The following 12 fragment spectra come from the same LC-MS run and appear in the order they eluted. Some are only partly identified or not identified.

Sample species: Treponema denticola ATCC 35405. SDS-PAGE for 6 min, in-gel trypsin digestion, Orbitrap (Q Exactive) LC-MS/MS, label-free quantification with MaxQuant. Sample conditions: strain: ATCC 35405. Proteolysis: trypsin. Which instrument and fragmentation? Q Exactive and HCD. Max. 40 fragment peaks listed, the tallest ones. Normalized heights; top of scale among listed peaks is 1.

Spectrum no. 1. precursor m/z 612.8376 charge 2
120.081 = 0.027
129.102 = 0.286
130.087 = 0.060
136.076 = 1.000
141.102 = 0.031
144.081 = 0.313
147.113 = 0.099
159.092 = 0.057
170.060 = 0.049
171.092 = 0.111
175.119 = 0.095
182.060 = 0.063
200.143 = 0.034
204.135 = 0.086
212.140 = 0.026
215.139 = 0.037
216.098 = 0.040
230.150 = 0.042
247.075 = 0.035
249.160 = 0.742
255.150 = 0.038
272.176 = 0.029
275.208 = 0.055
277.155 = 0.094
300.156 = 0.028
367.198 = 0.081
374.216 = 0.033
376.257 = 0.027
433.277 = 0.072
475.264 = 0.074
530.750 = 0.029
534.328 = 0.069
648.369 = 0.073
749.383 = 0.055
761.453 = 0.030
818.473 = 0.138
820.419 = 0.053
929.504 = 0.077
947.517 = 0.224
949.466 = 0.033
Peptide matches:
1. YIEGLNTGTKK as its M+1 isotope	0.99
Explained intensity: 71%
Protein: Peptidase A2 domain-containing protein (TDE_1829, Q73LN3)
Protein's organism: Treponema denticola
Labelled peaks:
immonium Y: 136.076
a2: 249.160
y1-H2O: 129.102
y9: 947.517
y8: 818.473
y1: 147.113
b2: 277.155
y9-H2O: 929.504
y6: 648.369
y4: 433.277
y5: 534.328
y1-NH3: 130.087
y2: 275.208
TK internal: 230.150
NT internal: 216.098
b9: 949.466
y7: 761.453
IEG internal: 300.156
y3: 376.257
TK-H2O internal: 212.140

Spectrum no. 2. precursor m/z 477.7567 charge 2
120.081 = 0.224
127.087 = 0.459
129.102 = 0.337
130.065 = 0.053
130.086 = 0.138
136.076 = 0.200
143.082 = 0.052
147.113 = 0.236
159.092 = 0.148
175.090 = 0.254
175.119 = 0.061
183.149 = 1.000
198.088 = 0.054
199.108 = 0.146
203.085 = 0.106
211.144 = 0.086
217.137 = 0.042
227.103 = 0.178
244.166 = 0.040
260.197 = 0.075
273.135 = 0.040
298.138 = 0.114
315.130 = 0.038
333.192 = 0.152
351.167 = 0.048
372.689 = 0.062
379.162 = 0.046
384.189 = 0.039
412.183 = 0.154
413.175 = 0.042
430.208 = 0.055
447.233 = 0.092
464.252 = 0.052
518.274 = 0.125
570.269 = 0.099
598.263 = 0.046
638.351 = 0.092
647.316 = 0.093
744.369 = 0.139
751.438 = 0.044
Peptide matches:
1. AMLGSAYLK as its M+1 isotope	0.90
Explained intensity: 28%
Protein: TPR domain protein (TDE_0043, Q73RP2)
Protein's organism: Treponema denticola
Labelled peaks:
y1-H2O: 129.102
a2: 175.090
y1: 147.113
immonium Y: 136.076
y1-NH3: 130.086
b2: 203.085
y6: 638.351
y2: 260.197
GSAY internal: 379.162
y7: 751.438

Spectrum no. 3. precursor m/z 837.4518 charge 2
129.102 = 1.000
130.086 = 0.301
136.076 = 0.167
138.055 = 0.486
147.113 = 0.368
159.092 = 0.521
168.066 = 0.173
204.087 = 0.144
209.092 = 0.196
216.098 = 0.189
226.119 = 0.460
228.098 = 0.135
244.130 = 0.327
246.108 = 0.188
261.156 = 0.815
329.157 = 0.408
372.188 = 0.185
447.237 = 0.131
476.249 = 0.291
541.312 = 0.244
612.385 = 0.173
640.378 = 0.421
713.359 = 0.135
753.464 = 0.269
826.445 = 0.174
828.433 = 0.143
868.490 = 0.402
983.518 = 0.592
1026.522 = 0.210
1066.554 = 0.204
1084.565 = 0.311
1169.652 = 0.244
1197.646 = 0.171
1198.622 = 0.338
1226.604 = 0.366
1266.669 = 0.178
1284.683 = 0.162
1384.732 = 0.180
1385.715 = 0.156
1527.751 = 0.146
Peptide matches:
1. RGDLVVIDDTLSQNK as its M+1 isotope	0.99
Explained intensity: 63%
Protein: Signal peptidase I (TDE_1465, Q73MP3)
Protein's organism: Treponema denticola
Labelled peaks:
y1-H2O: 129.102
y2: 261.156
b9: 983.518
b6: 640.378
b3: 329.157
b8: 868.490
y1: 147.113
y2-NH3: 244.130
b10: 1084.565
y1-NH3: 130.086
y4: 476.249
b7: 753.464
b5: 541.312
a11: 1169.652
b10-H2O: 1066.554
SQ internal: 216.098
y3-NH3: 372.188
b12-H2O: 1266.669
a6: 612.385
b11: 1197.646
b12: 1284.683
precursor-NH3++: 828.433

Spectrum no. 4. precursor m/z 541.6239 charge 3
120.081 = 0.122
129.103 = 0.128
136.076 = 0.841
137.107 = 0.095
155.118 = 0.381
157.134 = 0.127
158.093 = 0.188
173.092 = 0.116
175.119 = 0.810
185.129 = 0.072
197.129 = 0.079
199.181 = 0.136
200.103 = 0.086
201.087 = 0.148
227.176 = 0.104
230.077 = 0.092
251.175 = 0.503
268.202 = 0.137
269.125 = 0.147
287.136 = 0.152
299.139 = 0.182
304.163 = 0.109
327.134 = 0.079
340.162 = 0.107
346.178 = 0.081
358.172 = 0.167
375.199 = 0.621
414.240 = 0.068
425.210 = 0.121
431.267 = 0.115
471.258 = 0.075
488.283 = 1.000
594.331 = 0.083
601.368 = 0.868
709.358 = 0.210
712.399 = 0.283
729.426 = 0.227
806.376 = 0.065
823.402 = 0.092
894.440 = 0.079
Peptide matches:
1. (+26.02)-LKYYDNAQLLAER	0.90
Explained intensity: 87%
Protein: Cytoplasmic filament protein A (cfpA, Q73PF7)
Protein's organism: Treponema denticola
Labelled peaks:
y4: 488.283
y5: 601.368
immonium Y: 136.076
y1: 175.119
y3: 375.199
b2-NH3: 251.175
y6-NH3: 712.399
y6: 729.426
b5: 709.358
y1-NH3: 158.093
YY-CO internal: 299.139
y3-NH3: 358.172
y2-NH3: 287.136
AE internal: 201.087
b2: 268.202
LL-CO internal: 199.181
LA-CO internal: 157.134
AE-CO internal: 173.092
b3: 431.267
y2: 304.163
LL internal: 227.176
DN internal: 230.077
b6: 823.402
AQ internal: 200.103
b4: 594.331
b5-H2O++: 346.178
b7: 894.440
YY internal: 327.134
y4-NH3: 471.258
LA internal: 185.129
b3-NH3: 414.240
b6-NH3: 806.376

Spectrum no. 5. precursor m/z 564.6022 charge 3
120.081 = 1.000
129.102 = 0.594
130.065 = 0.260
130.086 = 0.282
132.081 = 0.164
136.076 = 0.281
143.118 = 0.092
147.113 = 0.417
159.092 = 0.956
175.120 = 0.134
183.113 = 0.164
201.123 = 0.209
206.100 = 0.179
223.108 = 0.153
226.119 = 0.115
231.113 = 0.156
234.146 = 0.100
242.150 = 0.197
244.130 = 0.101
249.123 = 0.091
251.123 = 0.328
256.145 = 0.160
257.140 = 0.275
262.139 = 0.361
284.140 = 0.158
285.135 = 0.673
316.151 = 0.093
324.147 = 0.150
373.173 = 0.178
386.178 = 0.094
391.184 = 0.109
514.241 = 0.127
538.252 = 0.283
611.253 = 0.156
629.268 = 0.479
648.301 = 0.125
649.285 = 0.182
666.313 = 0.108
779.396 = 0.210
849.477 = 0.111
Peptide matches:
1. HFTQDPWLQFEDK as its M+1 isotope	0.99
Explained intensity: 74%
Protein: Cytidylate kinase (cmk, Q73KY7)
Protein's organism: Treponema denticola
Labelled peaks:
immonium F: 120.081
immonium W: 159.092
b2: 285.135
y1-H2O: 129.102
b5: 629.268
y1: 147.113
y2: 262.139
y4: 538.252
y1-NH3: 130.086
a2: 257.140
y6: 779.396
LQ internal: 242.150
y5-NH3: 649.285
y3-H2O: 373.173
PW-CO internal: 256.145
PW internal: 284.140
FT-H2O internal: 231.113
b5-H2O: 611.253
b4: 514.241
y5-H2O: 648.301
y3: 391.184
y5: 666.313
y2-H2O: 244.130
FT internal: 249.123

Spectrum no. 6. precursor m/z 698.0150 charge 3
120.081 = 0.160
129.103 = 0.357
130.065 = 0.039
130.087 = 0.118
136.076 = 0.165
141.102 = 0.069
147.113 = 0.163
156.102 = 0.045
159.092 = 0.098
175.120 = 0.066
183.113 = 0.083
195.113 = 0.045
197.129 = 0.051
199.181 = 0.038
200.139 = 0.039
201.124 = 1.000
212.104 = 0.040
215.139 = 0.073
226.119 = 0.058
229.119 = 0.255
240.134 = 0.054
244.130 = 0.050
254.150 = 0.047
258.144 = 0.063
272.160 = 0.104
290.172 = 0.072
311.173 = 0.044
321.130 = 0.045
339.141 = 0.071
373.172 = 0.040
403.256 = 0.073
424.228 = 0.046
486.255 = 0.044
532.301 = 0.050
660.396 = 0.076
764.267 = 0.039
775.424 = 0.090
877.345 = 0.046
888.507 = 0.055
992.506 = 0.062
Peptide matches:
1. DLLSNHYM(+15.99)DVIDKEIE(+14.02)K	0.90
Explained intensity: 71%
Protein: Cytoplasmic filament protein A (cfpA, Q73PF7)
Protein's organism: Treponema denticola
Labelled peaks:
a2: 201.124
y1-H2O: 129.103
b2: 229.119
immonium Y: 136.076
y1: 147.113
y1-NH3: 130.087
y2-H2O: 272.160
y6: 775.424
y5: 660.396
y3: 403.256
y2: 290.172
SNH internal: 339.141
KE internal: 258.144
y7: 888.507
KE-H2O internal: 240.134
DK internal: 244.130
y4: 532.301
SNH-H2O internal: 321.130
IDKE internal: 486.255
DKE internal: 373.172

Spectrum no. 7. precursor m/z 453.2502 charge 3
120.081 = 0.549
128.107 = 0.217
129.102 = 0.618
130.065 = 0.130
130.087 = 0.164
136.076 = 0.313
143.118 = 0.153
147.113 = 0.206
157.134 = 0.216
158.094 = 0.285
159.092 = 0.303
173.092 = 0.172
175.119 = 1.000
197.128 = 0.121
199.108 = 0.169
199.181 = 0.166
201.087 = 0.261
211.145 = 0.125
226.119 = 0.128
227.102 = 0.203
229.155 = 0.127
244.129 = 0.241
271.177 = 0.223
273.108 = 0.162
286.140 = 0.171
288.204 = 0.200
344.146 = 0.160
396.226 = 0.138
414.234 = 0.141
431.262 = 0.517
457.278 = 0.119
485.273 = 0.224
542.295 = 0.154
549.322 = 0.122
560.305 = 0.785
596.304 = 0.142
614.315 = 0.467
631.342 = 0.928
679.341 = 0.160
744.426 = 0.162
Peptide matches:
1. KDGLAELAEE(+14.02)IR	0.85
Explained intensity: 66%
Protein: Glycine--tRNA ligase (glyQS, Q73RR5)
Protein's organism: Treponema denticola
Labelled peaks:
y1: 175.119
y5: 631.342
y4: 560.305
y3: 431.262
b6: 614.315
y1-NH3: 158.094
AE internal: 201.087
b2: 244.129
b5: 485.273
y2-NH3: 271.177
b2-NH3: 227.102
y2: 288.204
AE-CO internal: 173.092
DGL internal: 286.140
b4-NH3++: 199.108
y6: 744.426
EE(+14.02) internal: 273.108
AEE(+14.02) internal: 344.146
y4-H2O: 542.295
b6-H2O: 596.304
b4: 414.234
b4-H2O: 396.226
b2-H2O: 226.119
a5: 457.278

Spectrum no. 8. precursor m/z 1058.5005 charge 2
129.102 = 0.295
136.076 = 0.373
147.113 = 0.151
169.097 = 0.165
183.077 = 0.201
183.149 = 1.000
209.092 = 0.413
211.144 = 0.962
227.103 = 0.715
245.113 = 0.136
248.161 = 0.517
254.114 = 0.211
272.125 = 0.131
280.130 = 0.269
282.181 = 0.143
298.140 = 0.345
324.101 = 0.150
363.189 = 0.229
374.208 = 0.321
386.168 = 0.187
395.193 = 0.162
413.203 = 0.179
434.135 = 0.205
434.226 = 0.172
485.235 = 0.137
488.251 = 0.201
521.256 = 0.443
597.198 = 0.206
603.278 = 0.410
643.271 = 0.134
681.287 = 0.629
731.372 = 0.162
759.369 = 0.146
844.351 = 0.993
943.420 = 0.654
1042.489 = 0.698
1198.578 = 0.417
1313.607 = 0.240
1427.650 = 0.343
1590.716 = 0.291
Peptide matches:
1. (+42.01)-TTAPLYNDGVVVYC(+57.02)SADTK	0.55
Labelled peaks:
PL-CO internal: 183.149
y7: 844.351
PL internal: 211.144
b2-H2O: 227.103
y9: 1042.489
y8: 943.420
y6: 681.287
y2: 248.161
y5: 521.256
y11: 1198.578
PLYND internal: 603.278
immonium Y: 136.076
b3-H2O: 298.140
y13: 1427.650
PLY internal: 374.208
y1-H2O: 129.102
y14: 1590.716
y12: 1313.607
y3: 363.189
C(+57.02)SAD internal: 434.135
PLYN internal: 488.251
NDGV internal: 386.168
b4: 413.203
y4: 434.226
AP internal: 169.097
b4-H2O: 395.193
y1: 147.113
YC(+57.02) internal: 324.101
APL internal: 282.181
b2: 245.113
DGV internal: 272.125

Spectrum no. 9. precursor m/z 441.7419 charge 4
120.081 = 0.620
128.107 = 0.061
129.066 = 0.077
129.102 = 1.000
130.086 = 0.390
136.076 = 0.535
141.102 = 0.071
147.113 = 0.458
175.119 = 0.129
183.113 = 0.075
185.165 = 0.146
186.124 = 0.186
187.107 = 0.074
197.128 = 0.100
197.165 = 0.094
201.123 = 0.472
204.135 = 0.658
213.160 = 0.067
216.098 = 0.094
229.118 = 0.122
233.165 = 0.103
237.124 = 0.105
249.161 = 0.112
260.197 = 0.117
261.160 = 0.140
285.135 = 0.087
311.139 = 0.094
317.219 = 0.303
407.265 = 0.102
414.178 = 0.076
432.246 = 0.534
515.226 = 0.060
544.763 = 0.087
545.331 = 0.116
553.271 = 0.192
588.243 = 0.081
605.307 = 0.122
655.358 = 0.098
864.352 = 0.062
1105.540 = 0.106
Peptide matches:
1. KIEFHTYADIIDLGK as its M+1 isotope	0.99
Explained intensity: 75%
Protein: AMP-binding enzyme family protein (TDE_1742, Q73LX0)
Protein's organism: Treponema denticola
Labelled peaks:
y1-H2O: 129.102
y2: 204.135
immonium F: 120.081
immonium Y: 136.076
y4: 432.246
DI-CO internal: 201.123
y1: 147.113
y1-NH3: 130.086
y3: 317.219
b9++: 553.271
y2-H2O: 186.124
DI internal: 229.118
y5: 545.331
b9: 1105.540
b5: 655.358
FH internal: 285.135
EFH internal: 414.178
y2-NH3: 187.107
EFHT internal: 515.226

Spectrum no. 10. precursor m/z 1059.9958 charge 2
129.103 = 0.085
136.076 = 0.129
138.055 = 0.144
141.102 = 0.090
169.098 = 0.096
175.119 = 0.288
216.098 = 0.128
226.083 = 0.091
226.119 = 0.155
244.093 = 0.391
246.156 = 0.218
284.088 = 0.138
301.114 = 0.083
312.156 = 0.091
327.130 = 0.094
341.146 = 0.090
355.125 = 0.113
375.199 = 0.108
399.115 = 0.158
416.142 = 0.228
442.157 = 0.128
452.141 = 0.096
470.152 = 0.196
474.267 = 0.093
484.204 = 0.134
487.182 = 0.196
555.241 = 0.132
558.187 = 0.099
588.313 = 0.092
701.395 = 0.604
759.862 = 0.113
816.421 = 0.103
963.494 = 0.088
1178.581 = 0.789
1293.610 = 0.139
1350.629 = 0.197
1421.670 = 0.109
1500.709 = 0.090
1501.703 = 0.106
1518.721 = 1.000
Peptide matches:
1. NEGDALPAGN(+0.98)GSAFDLNVAER as its M+1 isotope	0.90
Explained intensity: 80%
Protein: Flagellar protein (TDE_2761, F7IU54)
Protein's organism: Treponema denticola
Labelled peaks:
y15: 1518.721
y11: 1178.581
y6: 701.395
b2: 244.093
y1: 175.119
b4: 416.142
y13: 1350.629
b5-NH3: 470.152
b5: 487.182
b4-NH3: 399.115
PAG internal: 226.119
y12: 1293.610
b3-NH3: 284.088
a2: 216.098
y15++: 759.862
y14: 1421.670
y3: 375.199
y15-NH3: 1501.703
y7: 816.421
PA internal: 169.098
y4: 474.267
y5: 588.313
b2-H2O: 226.083
PAGN(+0.98) internal: 341.146
y15-H2O: 1500.709
PA-CO internal: 141.102
y8: 963.494
b3: 301.114

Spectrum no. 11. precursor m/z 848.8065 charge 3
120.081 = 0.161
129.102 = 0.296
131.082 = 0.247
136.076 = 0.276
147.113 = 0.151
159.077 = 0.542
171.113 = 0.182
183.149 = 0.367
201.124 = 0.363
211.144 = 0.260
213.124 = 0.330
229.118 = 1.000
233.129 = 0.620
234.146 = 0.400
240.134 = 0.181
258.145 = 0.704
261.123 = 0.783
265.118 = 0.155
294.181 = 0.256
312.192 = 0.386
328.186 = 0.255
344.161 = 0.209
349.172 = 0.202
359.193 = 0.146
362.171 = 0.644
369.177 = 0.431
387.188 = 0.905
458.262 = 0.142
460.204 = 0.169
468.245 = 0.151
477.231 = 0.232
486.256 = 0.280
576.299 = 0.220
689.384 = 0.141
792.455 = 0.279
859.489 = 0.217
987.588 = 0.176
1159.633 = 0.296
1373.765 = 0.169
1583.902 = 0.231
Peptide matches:
1. SAVEVLPYTPITIGDKGLLVQDSK as its M+1 isotope	0.99
Explained intensity: 96%
Protein: Antigen, putative (TDE_2699, Q73J77)
Protein's organism: Treponema denticola
Labelled peaks:
VE internal: 229.118
b4: 387.188
PY internal: 261.123
b3: 258.145
PYT internal: 362.171
PY-CO internal: 233.129
b2: 159.077
b4-H2O: 369.177
y2: 234.146
TPI internal: 312.192
LP-CO internal: 183.149
VE-CO internal: 201.124
y1-H2O: 129.102
y11: 1159.633
b5: 486.256
y15++: 792.455
immonium Y: 136.076
LP internal: 211.144
TPI-H2O internal: 294.181
VEV internal: 328.186
a2: 131.082
y4: 477.231
y15: 1583.902
y5: 576.299
y8: 859.489
PYT-H2O internal: 344.161
y3: 349.172
AV internal: 171.113
b3-H2O: 240.134
y9: 987.588
y13: 1373.765
y4-NH3: 460.204
YT internal: 265.118
y1: 147.113
b5-H2O: 468.245
a4: 359.193
a5: 458.262
y6: 689.384

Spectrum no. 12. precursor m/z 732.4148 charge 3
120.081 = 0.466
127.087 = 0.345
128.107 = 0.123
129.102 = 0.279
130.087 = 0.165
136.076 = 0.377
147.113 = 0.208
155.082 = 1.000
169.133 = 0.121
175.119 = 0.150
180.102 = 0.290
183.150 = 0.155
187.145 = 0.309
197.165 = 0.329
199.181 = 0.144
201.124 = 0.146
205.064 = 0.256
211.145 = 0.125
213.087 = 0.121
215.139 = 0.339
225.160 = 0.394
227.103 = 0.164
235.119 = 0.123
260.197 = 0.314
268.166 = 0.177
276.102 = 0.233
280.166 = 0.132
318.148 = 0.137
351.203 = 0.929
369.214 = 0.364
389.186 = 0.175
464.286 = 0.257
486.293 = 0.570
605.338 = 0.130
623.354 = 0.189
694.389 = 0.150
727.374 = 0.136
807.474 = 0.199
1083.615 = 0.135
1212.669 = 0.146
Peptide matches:
1. (+26.02)-AGITIIM(+15.99)GAIEYLLAHPEIK	0.90
Explained intensity: 73%
Protein: Peptidase T (pepT, Q73P74)
Protein's organism: Treponema denticola
Labelled peaks:
b2: 155.082
b4-H2O: 351.203
y4: 486.293
immonium Y: 136.076
b4: 369.214
a2: 127.087
IT internal: 215.139
y2: 260.197
IT-CO internal: 187.145
y1-H2O: 129.102
b5-H2O: 464.286
M(+15.99)G internal: 205.064
M(+15.99)GA internal: 276.102
y1: 147.113
y7: 807.474
y5: 623.354
b3: 268.166
IM(+15.99)GA internal: 389.186
y1-NH3: 130.087
PE internal: 227.103
y6: 694.389
y10: 1212.669
IM(+15.99)G internal: 318.148
y9: 1083.615
y5-H2O: 605.338
HP internal: 235.119